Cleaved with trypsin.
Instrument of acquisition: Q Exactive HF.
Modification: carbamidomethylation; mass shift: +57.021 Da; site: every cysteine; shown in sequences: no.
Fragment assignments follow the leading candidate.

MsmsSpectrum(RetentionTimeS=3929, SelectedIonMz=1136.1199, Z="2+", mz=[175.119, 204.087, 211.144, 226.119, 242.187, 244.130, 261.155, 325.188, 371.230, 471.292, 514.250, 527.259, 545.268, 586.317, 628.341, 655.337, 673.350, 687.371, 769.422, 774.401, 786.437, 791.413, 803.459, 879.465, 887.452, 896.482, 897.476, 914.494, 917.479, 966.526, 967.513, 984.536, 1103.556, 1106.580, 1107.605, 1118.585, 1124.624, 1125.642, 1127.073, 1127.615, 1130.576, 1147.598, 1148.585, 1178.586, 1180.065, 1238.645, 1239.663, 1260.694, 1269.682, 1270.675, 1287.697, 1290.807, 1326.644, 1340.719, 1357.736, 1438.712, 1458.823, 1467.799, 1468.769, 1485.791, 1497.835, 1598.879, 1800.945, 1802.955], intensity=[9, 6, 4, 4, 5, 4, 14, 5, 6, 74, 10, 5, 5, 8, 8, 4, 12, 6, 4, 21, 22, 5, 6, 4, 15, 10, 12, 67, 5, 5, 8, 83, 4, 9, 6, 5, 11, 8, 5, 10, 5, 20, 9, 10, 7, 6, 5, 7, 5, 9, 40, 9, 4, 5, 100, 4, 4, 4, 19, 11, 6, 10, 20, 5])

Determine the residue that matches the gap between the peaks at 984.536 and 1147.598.
A residue mass of 163.063, that of tyrosine (Y), matches the observed gap of 163.062.

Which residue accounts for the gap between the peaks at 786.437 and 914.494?
The gap equals 128.057 and corresponds to glutamine (Q), which has a residue mass of 128.059.

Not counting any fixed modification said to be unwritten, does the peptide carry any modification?
No reportable modification.

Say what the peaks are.
y2 +NK (261.16), y4 +PL (471.29), y5 +D (586.32), y6 +T (687.37), y7 +S (774.40), y9 +PI (984.54), y10 +Y (1147.60), y11 +L (1260.69), y12 +P (1357.74), y13 +Q (1485.79), y14 +L (1598.88), b2 +LK (242.19), b3 +E (371.23), b6 +SSQ (673.35), b7 +L (786.44), b8 +Q (914.49), b10 +PL (1124.62), b11 +Y (1287.70), b13 +PI (1497.84), b16 +STD (1800.95), y2-NH3 (244.13), y9-H2O (966.53), y9-NH3 (967.51), y10-NH3 (1130.58), y12-NH3 (1340.72), y13-H2O (1467.80), y13-NH3 (1468.77), b6-H2O (655.34), b8-H2O (896.48), b8-NH3 (897.48), b10-NH3 (1107.61), b11-H2O (1269.68), b11-NH3 (1270.68), precursor-NH3 2+ (1127.62), int(PL) (211.14), int(QP) (226.12), int(PLN) (325.19), int(PISTD) (514.25)

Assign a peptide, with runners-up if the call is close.
LKESSQLQPLYPISTDPLNK
How sure: very high, 99%

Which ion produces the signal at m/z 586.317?
The peak at m/z 586.317 is y5: the last 5 residues (DPLNK), charge 1+.